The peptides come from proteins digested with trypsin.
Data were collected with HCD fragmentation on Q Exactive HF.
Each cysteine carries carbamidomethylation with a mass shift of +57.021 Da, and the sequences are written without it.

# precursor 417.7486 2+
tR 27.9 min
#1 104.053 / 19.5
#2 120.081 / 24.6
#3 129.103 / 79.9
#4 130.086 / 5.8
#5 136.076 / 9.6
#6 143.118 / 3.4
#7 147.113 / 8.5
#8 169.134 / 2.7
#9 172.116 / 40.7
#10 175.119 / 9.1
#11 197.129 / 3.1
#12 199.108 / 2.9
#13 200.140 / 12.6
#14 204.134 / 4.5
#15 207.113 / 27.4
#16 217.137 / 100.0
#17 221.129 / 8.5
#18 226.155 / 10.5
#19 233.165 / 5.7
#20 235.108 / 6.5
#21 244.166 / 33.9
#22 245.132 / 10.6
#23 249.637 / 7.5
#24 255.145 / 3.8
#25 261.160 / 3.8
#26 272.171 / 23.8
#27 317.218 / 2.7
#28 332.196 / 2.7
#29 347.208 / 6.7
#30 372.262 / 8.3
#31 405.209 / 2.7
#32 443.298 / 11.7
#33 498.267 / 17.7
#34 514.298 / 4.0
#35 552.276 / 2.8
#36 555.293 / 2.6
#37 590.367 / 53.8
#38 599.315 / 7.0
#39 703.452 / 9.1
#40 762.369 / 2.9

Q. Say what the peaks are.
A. 147.113 [y1 +K] | 244.166 [y2 +P] | 372.262 [y3 +K] | 443.298 [y4 +A] | 590.367 [y5 +F] | 703.452 [y6 +I] | 245.132 [b2 +MI] | 129.103 [y1-18] | 130.086 [y1-17] | 226.155 [y2-18] | 217.137 [a2] | 200.140 [AK internal] | 233.165 [IF-28 internal] | 261.160 [IF internal] | 332.196 [IFA internal] | 347.208 [FAK internal] | 104.053 [M immonium] | 120.081 [F immonium]

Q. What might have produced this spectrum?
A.
* MIFAKPK, probability 99%

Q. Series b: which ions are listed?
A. b2.

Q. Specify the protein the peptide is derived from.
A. Membrane protein (CD630_00290, Q18CB1), residues 357 to 363.

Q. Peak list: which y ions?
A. y1, y2, y3, y4, y5 and y6.